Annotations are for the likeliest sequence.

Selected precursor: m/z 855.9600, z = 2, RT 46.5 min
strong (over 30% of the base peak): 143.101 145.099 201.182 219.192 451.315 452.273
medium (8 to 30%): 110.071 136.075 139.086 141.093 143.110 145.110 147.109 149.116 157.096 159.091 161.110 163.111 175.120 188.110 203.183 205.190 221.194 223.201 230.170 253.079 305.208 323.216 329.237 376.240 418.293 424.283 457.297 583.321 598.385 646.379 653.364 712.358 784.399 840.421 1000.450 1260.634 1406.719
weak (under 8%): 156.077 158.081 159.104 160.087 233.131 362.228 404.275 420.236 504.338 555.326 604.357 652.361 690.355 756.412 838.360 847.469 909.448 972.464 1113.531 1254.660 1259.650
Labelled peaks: 424.283 [a1] | 451.315 [y1] | 452.273 [b1] | 555.326 [a2] | 583.321 [b2] | 598.385 [y2] | 712.358 [b3] | 840.421 [b4] | 1000.450 [b5] | 1113.531 [b6] | 1259.650 [y7]
Sequence: (itraq8)-FMEQC(cam)IFK(itraq8)
Conf.: 0.99
Not ruled out: -
Mods: an iTRAQ 8-plex tag on the N-terminus, carbamidomethylation on C5 and an iTRAQ 8-plex tag on K8; Elemental formula: C64[13C]14H123N17[15N]2O19S2; Theoretical neutral mass: 1709.9094 Da; Precursor error: -2.3 ppm; Bond coverage: 7 of 7; Species: Penaeus vannamei

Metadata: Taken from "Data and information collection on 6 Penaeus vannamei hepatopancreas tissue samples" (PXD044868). In terms of species, the sample is from Penaeus vannamei. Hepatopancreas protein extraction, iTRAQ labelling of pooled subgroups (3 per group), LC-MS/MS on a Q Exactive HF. The sample: material: hepatopancreas; treatment: white spot syndrome virus infection; time: 12 h post infection. Protease: trypsin. The instrument used was Q Exactive HF.